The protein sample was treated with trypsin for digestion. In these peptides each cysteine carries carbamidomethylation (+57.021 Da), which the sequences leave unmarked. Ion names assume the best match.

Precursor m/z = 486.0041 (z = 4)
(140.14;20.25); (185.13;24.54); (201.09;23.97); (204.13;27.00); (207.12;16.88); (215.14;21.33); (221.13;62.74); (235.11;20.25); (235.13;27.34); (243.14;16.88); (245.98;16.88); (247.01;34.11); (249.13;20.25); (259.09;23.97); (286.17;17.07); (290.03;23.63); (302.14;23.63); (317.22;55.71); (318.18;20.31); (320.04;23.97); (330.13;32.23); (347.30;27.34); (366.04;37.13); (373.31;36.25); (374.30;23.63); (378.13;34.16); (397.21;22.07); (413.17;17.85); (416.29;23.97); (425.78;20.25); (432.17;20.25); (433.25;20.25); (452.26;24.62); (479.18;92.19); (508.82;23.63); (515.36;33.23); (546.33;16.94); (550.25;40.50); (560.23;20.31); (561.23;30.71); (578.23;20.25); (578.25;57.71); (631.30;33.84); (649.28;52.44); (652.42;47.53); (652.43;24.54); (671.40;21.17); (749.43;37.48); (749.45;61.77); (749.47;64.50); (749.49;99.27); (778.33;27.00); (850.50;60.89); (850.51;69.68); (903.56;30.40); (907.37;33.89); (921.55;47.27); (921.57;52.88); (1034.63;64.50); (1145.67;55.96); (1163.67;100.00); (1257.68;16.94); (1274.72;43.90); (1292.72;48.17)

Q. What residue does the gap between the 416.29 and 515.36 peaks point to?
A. The match is valine (V): gap 99.07, residue mass 99.07.

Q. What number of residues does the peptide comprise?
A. 18 residues in total.

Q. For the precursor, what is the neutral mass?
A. A neutral mass of 1939.987 Da follows from (m/z − 1.00728) × 4.

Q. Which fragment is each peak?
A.
y2	204.13
y3	317.22
y4	416.29
y5	515.36
y6	652.42
y7	749.47
y8	850.51
y9	921.55
y10	1034.63
y11	1163.67
y12	1292.72
b2	249.13
b4	479.18
b5	578.25
b6	649.28
b7	778.33
b8	907.37
y10-H2O^2+	508.82
y11-H2O	1145.67
y12-H2O	1274.72
b5-H2O	560.23
a2	221.13
a5	550.25
internal EE	259.09
internal DDV	330.13
internal FDD	378.13
internal PHVV	433.25

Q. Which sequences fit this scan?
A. TFDDVAEELATPHVVLGK, probability 0.98

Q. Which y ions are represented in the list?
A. y2, y3, y4, y5, y6, y7, y8, y9, y10, y11 and y12.

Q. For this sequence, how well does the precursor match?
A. Error -0.9 ppm vs. calculated m/z 486.0046.

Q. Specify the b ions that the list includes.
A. b2, b4, b5, b6, b7 and b8.

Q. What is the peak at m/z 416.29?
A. Ion: y4. m/z: 416.29. Corresponds to the last 4 residues (VLGK), charge 1+.